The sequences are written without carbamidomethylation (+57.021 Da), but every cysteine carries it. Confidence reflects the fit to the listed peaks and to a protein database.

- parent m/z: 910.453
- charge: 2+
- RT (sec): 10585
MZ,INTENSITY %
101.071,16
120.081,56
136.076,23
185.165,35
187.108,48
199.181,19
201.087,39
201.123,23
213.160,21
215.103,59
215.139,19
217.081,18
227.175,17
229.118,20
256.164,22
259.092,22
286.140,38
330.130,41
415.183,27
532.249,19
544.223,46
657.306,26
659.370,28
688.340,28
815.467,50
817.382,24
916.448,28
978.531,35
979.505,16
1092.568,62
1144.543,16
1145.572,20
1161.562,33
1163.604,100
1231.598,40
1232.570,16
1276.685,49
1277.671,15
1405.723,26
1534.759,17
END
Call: DVAEEIANYRPTLDTL [highly likely, 90%]
Mods: none; Formula: C79H126N20O29; Explained intensity: 69%; Species: Homo sapiens
Peak labels: 136.08: Imm-Y, 187.11: a2, 201.09: internal-AE, 201.12: internal-LD-CO, 215.10: b2, 215.14: y2-H2O, 217.08: internal-DT, 229.12: internal-LD, 259.09: internal-EE, 286.14: b3, 330.13: internal-AEE, 415.18: b4, 544.22: b5, 657.31: b6, 659.37: y6, 815.47: y7, 978.53: y8, 1092.57: y9, 1144.54: b10-NH3, 1161.56: b10, 1163.60: y10, 1276.69: y11, 1405.72: y12, 1534.76: y13

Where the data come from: The sample comes from Homo sapiens. Fragmentation | HCD.